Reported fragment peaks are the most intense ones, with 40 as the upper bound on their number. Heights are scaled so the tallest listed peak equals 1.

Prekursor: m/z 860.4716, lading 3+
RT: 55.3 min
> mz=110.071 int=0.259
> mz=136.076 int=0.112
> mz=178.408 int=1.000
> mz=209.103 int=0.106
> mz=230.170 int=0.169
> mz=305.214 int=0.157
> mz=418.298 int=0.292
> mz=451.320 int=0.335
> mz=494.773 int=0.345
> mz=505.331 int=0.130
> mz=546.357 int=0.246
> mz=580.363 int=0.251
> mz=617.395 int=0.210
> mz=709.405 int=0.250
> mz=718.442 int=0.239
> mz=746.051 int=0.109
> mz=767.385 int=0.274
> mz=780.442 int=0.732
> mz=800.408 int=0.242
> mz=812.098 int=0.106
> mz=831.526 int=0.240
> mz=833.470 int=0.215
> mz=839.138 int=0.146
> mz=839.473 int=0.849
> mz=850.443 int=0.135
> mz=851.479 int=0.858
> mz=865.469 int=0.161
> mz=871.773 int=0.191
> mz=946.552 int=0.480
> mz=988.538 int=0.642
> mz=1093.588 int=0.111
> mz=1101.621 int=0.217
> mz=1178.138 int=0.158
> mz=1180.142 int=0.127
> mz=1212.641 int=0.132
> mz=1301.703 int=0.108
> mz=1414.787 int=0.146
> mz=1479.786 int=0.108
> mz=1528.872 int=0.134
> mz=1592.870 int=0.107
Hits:
  (tmtpro)-LQATLDM(ox)QSGIIHAAEEK(tmtpro) [0.99]
Modified residues: a TMTpro tag on the N-terminus, oxidation on M7 and a TMTpro tag on K18; Chemical formula: C99[13C]14H189N25[15N]4O36S; Monoisotopic mass: 2578.3922 Da; Error: +0.3 ppm; Cleavages seen: 14 of 17; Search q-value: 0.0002; Protein: 26S proteasome non-ATPase regulatory subunit 11 (PSMD11, O00231); Organism: Homo sapiens
Fragment matches:
* 110.071 = immonium H
* 209.103 = internal-HA
* 305.214 = intact tag
* 418.298 = b(1)+
* 451.320 = y(1)+
* 494.773 = y(6)++
* 546.357 = b(2)+
* 580.363 = y(2)+
* 617.395 = b(3)+
* 709.405 = y(3)+
* 718.442 = b(4)+
* 780.442 = y(4)+
* 831.526 = b(5)+
* 833.470 = y(5)-H2O+
* 839.138 = p-CH4SO+++
* 851.479 = y(5)+
* 946.552 = b(6)+
* 988.538 = y(6)+
* 1093.588 = b(7)+
* 1101.621 = y(7)+
* 1301.703 = b(10)-CH4SO+
* 1414.787 = b(11)-CH4SO+

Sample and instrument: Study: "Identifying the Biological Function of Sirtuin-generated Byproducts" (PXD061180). Derived from Homo sapiens. Conditions of this sample: strain: HCT116; material: cell lysate; extract: soluble fraction after 48-58 °C heat gradient; multiplexed treatments: water control, O-acetyl-ADP-ribose, ADP-ribose, nicotinamide, NAD, AMP (1 mM each). Proteins were subjected to digestion with trypsin. MS/MS on Orbitrap Fusion Lumos, fragmentation by HCD.